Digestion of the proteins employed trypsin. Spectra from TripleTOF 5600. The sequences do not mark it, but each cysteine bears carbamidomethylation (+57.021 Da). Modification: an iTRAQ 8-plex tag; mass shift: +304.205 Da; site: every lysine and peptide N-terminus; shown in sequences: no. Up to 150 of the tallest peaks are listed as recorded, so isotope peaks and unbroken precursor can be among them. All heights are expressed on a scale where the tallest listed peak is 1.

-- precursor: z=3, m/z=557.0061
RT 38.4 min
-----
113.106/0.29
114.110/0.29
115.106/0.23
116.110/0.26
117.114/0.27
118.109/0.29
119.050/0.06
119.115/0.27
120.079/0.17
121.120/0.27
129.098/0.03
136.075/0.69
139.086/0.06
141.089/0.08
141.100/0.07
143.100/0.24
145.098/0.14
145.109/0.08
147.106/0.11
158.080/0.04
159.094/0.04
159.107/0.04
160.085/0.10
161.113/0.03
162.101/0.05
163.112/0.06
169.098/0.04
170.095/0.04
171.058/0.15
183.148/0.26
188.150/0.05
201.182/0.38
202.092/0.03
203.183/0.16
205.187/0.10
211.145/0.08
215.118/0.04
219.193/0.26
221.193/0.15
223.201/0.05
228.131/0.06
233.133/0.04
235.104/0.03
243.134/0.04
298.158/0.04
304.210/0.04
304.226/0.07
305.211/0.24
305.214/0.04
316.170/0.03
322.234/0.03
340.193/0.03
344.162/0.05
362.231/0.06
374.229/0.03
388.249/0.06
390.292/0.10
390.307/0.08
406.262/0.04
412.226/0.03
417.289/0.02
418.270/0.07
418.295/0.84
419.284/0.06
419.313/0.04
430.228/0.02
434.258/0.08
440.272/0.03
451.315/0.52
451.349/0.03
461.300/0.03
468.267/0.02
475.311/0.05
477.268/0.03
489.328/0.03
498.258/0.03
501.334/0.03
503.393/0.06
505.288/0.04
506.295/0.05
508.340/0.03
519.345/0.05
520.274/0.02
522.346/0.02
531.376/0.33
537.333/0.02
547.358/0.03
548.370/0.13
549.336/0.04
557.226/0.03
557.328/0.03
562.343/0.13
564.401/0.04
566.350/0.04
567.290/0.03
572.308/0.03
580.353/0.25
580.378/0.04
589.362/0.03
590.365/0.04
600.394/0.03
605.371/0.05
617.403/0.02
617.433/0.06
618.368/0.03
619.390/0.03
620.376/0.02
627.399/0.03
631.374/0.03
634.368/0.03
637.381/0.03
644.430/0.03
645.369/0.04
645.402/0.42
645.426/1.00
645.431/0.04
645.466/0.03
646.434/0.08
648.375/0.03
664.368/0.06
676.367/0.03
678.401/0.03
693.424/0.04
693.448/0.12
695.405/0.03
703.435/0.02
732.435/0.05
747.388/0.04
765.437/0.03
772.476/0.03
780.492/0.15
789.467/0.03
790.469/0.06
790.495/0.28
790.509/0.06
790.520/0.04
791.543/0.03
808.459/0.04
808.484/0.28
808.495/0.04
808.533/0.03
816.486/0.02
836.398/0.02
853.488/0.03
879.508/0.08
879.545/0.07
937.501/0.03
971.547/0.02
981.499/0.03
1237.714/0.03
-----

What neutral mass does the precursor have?
Mass (neutral) 1667.996 Da, computed as (m/z − 1.00728) × 3.

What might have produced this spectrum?
- LLNYAPLEK (99%)

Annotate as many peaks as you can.
113.106 reporter, 114.110 reporter, 115.106 reporter, 116.110 reporter, 117.114 reporter, 118.109 reporter, 119.115 reporter, 121.120 reporter, 136.075 Imm-Y, 169.098 internal AP, 183.148 internal PL-CO, 211.145 internal PL, 235.104 internal YA, 243.134 internal LE, 305.211 cleaved tag, 390.307 a1, 418.295 b1, 451.315 y1, 503.393 a2, 531.376 b2, 562.343 y2-H2O, 580.353 y2, 617.433 a3, 627.399 b3-H2O, 645.426 b3, 646.434 b3 M+1, 693.448 y3, 772.476 y4-H2O, 780.492 a4, 790.469 b4-H2O, 790.495 y4, 808.484 b4, 879.508 b5

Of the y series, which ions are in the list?
y1, y2, y3 and y4.

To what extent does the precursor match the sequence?
The m/z calculates to 557.0097, so the error is -6.4 ppm.

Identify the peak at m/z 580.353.
The signal at m/z 580.353 corresponds to y2, namely the last 2 residues (EK), charge 1+.

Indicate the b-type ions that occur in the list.
b1, b2, b3, b4 and b5.